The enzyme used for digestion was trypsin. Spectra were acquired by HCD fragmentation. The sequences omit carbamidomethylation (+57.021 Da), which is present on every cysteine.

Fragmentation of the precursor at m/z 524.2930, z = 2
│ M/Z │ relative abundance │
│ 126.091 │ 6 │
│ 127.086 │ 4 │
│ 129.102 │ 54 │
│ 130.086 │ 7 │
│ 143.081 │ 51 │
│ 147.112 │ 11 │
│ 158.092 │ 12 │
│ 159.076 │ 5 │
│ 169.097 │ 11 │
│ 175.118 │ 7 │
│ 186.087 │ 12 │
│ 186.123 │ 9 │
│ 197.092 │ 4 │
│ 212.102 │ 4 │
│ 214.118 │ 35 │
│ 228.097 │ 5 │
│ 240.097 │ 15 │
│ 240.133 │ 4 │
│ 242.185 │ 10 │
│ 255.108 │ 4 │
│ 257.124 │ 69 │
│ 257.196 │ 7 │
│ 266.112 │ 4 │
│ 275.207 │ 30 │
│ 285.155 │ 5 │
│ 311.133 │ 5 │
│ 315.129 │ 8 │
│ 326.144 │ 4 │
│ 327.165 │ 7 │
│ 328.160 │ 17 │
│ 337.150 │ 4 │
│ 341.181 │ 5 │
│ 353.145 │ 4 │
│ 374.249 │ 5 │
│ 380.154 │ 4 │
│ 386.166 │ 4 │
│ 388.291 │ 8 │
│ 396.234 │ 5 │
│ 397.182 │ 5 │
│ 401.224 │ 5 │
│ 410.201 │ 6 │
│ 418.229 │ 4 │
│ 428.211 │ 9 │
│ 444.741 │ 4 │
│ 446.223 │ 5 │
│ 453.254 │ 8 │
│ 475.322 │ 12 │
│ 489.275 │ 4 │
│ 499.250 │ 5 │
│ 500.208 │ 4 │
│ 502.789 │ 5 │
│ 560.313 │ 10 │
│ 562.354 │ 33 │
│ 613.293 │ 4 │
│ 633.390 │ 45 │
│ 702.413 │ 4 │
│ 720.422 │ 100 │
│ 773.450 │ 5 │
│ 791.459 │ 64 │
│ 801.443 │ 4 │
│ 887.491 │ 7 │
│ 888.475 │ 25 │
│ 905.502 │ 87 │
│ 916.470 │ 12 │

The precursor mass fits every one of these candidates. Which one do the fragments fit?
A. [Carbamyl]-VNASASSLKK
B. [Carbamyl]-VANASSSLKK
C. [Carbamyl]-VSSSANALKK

Answer A: [Carbamyl]-VNASASSLKK. Matched b and y ions per candidate: 14 for A, 11 for B and 6 for C.

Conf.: confident, 99%
Assignments:
  129.102 y1-H2O
  130.086 y1-NH3
  143.081 b1
  147.112 y1
  158.092 int. NA-CO
  159.076 int. AS
  186.087 int. NA
  240.097 b2-NH3
  242.185 int. LK
  257.124 b2
  257.196 y2-H2O
  275.207 y2
  311.133 b3-NH3
  328.160 b3
  388.291 y3
  396.234 y8^2+
  397.182 b4-H2O
  444.741 y9-NH3^2+
  453.254 y9^2+
  475.322 y4
  562.354 y5
  633.390 y6
  702.413 y7-H2O
  720.422 y7
  773.450 y8-H2O
  791.459 y8
  887.491 y9-H2O
  888.475 y9-NH3
  905.502 y9